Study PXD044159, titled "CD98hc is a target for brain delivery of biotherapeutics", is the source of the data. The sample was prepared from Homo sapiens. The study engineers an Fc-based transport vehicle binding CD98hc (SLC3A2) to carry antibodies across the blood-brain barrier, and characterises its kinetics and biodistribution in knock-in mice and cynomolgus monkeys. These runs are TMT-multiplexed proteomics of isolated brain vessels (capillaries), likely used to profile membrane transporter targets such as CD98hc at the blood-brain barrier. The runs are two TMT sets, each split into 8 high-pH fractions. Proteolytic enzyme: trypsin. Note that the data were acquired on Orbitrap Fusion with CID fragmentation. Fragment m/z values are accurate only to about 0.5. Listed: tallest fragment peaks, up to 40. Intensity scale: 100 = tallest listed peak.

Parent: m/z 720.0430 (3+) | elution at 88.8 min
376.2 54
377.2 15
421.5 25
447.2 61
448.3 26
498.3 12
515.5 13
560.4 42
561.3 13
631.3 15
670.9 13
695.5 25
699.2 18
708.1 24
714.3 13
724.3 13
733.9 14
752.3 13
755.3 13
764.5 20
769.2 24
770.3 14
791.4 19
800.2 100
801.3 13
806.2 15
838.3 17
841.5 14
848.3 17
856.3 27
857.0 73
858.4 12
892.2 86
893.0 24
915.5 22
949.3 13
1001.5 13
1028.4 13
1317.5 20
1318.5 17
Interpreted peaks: [(376.2, "y1"), (377.2, "y1 iso1"), (421.5, "y6^2+"), (447.2, "y2"), (560.4, "y3"), (561.3, "y3 iso1"), (631.3, "y4"), (695.5, "y12^2+"), (708.1, "b15^2+"), (714.3, "p-H2O^3+"), (752.3, "b8-NH3"), (755.3, "b16-H2O^2+"), (764.5, "b16^2+"), (769.2, "b8"), (770.3, "b8 iso1"), (800.2, "b17^2+"), (838.3, "b9-H2O"), (841.5, "y6"), (856.3, "b9"), (892.2, "b19^2+"), (915.5, "y16^2+"), (1317.5, "b14"), (1318.5, "b14 iso1")]
Suggested sequence: NGASPNEVSSDGTTPLAIAK(tmt) (high)
Formula: C88[13C]4H153N24[15N]O34 | Theoretical neutral mass: 2157.1116 Da | Precursor error: -2.1 ppm | Share of listed intensity explained: 68% | Cleavages seen: 9 of 19 | Protein match: Ankyrin-1 (ANK1, P16157) | Location: 756-775